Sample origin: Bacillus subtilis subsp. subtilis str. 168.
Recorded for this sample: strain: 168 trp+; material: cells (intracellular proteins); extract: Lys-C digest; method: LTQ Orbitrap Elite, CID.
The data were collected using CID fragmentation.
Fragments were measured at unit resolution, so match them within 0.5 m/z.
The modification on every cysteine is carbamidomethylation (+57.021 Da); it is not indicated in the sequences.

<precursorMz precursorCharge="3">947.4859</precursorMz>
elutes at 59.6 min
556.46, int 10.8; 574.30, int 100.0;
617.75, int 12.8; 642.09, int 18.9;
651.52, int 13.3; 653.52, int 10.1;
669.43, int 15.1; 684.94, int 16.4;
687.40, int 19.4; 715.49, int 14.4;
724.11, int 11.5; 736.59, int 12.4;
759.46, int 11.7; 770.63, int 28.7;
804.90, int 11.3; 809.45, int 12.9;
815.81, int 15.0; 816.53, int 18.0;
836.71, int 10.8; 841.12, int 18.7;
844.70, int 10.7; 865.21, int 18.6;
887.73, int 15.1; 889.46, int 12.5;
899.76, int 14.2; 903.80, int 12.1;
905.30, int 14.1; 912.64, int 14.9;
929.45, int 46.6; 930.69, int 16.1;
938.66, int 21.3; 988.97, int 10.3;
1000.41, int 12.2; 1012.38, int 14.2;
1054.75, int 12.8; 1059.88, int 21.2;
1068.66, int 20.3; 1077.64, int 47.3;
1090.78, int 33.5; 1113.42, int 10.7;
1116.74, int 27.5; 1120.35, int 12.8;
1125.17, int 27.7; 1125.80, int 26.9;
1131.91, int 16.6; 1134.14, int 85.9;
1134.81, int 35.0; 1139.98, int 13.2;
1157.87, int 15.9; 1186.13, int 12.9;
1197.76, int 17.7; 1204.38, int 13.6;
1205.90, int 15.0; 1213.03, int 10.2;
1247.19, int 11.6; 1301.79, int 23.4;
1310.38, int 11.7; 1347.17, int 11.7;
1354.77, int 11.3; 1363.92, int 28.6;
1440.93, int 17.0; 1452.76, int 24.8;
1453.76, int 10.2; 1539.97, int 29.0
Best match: NVLFFSRLLDGNYPDTTSLIPQDSK (highly likely)
Cleavages seen: 7 of 24 | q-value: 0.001 | From protein: Beta sliding clamp (dnaN, P05649) | Residues: 237-261
Marked peaks:
574.30,y(5)
687.40,y(6)
887.73,y(8)
1301.79,y(12)
651.52,y(12)++
1363.92,y(24)++
1090.78,b(9)
1205.90,b(10)
1539.97,b(13)
770.63,b(13)++
1077.64,b(19)++
1134.14,b(20)++
556.46,y(5)-H2O
669.43,y(6)-H2O